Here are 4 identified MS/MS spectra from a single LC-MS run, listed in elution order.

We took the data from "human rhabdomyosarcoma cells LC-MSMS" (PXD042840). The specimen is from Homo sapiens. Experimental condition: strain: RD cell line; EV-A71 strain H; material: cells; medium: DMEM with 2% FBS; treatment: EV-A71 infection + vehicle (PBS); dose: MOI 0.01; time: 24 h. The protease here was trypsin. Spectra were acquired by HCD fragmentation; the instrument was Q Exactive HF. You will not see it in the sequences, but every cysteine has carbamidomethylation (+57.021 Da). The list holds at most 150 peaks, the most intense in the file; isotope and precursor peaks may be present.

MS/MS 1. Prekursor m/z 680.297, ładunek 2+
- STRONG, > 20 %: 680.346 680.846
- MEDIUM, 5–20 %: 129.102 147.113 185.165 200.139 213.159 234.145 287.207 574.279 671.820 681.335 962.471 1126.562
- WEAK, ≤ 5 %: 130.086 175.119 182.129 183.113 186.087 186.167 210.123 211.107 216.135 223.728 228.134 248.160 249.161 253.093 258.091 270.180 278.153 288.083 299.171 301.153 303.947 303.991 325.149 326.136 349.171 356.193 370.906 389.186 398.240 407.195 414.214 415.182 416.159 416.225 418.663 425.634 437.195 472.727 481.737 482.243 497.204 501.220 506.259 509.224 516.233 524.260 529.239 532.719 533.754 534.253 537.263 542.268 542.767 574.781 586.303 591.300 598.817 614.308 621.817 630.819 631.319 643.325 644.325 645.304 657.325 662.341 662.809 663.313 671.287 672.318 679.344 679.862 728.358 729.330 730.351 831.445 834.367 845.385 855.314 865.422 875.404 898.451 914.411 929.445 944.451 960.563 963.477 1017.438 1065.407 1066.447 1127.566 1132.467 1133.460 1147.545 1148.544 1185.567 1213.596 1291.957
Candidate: QVDGDN[Deamidated]SHVEMK (prob. 99%)
Modified residues: deamidation on N6
Elemental formula: C54H86N16O23S
Order taken from the database: Q1-V2, G4-D5
Peak assignments: y1-H2O 129.102, y1-NH3 130.086, y1 147.113, a2 200.139, b2-H2O 210.123, b2-NH3 211.107, b2 228.134, y2 278.153, DGD internal 288.083, b3-H2O 325.149, b3-NH3 326.136, y3-H2O 389.186, y3 407.195, b8-H2O(2+) 418.663, b5-H2O 497.204, y4 506.259, y9(2+) 509.224, b10-H2O(2+) 532.719, y5 643.325, precursor-H2O(2+) 671.287, y6 730.351, y7 845.385, y9 1017.438, b10-NH3 1065.407, y10 1132.467

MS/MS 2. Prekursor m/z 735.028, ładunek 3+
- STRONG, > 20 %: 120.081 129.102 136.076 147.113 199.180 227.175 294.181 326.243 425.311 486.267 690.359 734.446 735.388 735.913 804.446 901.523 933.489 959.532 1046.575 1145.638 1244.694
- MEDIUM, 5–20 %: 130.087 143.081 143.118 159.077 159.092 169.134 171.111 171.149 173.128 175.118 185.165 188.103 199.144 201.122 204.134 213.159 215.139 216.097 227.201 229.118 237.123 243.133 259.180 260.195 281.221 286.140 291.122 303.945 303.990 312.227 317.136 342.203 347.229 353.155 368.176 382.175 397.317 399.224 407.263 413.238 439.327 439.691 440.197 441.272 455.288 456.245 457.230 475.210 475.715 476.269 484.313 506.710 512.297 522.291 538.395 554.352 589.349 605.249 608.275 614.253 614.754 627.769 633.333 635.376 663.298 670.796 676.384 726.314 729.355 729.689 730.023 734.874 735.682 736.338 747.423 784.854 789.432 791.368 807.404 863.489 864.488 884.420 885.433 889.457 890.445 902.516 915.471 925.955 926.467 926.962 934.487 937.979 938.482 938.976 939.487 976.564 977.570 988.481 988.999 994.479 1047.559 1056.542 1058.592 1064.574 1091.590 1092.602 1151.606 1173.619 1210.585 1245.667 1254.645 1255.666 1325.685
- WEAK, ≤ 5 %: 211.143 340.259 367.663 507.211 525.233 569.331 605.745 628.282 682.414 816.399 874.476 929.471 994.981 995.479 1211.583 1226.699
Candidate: NTHATTHN[Deamidated]AYDLEVIDIFK (prob. 95%)
Modified residues: deamidation on N8
Elemental formula: C98H147N25O33
Order taken from the database: N1-T2, T6-H7, E13-V14
Peak assignments: F immonium 120.081, y1-H2O 129.102, y1-NH3 130.087, Y immonium 136.076, y1 147.113, a2 188.103, y3(2+) 204.134, b2 216.097, y2 294.181, LEV internal 342.203, b3 353.155, b7(2+) 382.175, y3 407.263, b8(2+) 439.691, b8(2+) iso1 440.197, VIDI internal 441.272, LEVI internal 455.288, DLEV internal 457.230, b9(2+) 475.210, b9(2+) iso1 475.715, y4 522.291, b5 525.233, b11-H2O(2+) 605.249, b11-H2O(2+) iso1 605.745, b6-H2O 608.275, b11(2+) 614.253, b11(2+) iso1 614.754, y5 635.376, b12(2+) 670.796, b13-H2O(2+) 726.314, b14(2+) 784.854, y7 863.489, y7 iso1 864.488, y15(2+) 890.445, y16(2+) 925.955, y8-NH3 959.532, y8 976.564, y8 iso1 977.570, y17(2+) 994.479, y17(2+) iso1 994.981, y17(2+) iso2 995.479, y9 1091.590, y9 iso1 1092.602, y10 1254.645, y11 1325.685

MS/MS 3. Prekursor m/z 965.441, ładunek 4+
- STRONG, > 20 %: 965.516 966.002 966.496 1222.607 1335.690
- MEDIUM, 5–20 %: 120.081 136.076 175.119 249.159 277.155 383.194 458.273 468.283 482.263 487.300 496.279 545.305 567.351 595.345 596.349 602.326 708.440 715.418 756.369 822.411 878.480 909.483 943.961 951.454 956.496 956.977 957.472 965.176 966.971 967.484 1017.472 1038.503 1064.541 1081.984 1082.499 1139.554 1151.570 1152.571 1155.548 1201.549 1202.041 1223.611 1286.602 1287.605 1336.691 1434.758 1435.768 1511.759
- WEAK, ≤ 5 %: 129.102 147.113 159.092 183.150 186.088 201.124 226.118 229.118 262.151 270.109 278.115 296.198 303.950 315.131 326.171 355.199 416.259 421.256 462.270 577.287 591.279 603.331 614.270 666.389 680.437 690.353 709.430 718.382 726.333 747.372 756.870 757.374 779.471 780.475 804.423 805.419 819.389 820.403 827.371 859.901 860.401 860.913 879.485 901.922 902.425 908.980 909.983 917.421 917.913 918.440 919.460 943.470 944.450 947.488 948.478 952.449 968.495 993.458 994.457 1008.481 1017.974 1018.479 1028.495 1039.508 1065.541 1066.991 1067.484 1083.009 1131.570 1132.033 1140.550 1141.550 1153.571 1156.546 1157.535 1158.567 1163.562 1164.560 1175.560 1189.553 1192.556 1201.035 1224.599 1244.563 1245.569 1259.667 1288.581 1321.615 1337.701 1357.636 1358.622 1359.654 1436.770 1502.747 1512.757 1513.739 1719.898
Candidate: IYEGQVEVTGDEYNVESIDGQPGAFTCYLDAGLAR with a sodium ion in place of a proton (+21.982 Da); the site is not settled (prob. 90%)
Peak assignments: F immonium 120.081, Y immonium 136.076, y1 175.119, PGA internal 226.118, a2 249.159, b2 277.155, EGQ internal 315.131, y4 416.259, y5 487.300, b5 591.279, y6 602.326, y6 iso1 603.331, b6 690.353, y7 715.418, y14-H2O(2+) 747.372, y14(2+) 756.369, y14(2+) iso1 756.870, y14(2+) iso2 757.374, b7 819.389, y15(2+) 820.403, y8 878.480, y8 iso1 879.485, y17(2+) 917.421, b8 918.440, y19-H2O(2+) 1008.481, y19(2+) 1017.472, y19(2+) iso1 1017.974, y19(2+) iso2 1018.479, y9 1038.503, y9 iso1 1039.508, y20(2+) 1081.984, y10 1139.554, y10 iso1 1140.550, y10 iso2 1141.550, y11 1286.602, y11 iso1 1287.605, y12 1357.636, y14 1511.759, y14 iso1 1512.757

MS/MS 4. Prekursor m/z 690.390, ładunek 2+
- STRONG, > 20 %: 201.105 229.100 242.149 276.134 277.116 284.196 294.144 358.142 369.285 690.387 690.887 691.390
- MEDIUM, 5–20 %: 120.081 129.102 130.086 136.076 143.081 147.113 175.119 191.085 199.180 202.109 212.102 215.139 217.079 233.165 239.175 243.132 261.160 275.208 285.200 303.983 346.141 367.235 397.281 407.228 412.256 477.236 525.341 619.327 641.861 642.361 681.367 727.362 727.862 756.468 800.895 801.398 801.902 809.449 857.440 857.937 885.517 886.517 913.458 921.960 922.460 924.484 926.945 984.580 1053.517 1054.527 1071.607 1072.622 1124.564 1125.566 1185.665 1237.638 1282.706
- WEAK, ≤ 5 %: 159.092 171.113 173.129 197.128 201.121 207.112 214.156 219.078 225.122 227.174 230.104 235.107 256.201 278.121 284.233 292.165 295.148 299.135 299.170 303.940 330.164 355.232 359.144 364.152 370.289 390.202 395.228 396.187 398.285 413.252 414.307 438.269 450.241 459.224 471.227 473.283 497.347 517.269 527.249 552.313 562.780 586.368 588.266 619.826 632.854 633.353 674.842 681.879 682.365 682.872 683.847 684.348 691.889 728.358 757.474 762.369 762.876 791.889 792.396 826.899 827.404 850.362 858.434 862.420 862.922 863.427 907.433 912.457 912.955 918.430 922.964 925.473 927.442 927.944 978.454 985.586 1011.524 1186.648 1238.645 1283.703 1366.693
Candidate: PPNSVEGLLNALR (prob. 90%)
Modified residues: none
Elemental formula: C60H102N18O19
Order taken from the database: G7-L8, N10-L12
Peak assignments: y1 175.119, b4 396.187, y4 473.283, b5-H2O 477.236, y5 586.368, y12-H2O(2+) 632.854, y12-NH3(2+) 633.353, y12(2+) 641.861, y12(2+) iso1 642.361, precursor-H2O(2+) 681.367, precursor-NH3(2+) 681.879, precursor(2+) 690.387, precursor(2+) iso1 690.887, precursor(2+) iso2 691.390, precursor(2+) iso3 691.889, y7 756.468, y7 iso1 757.474, y8 885.517, y8 iso1 886.517, y9 984.580, y9 iso1 985.586, y10 1071.607, y11 1185.665, y12 1282.706, y12 iso1 1283.703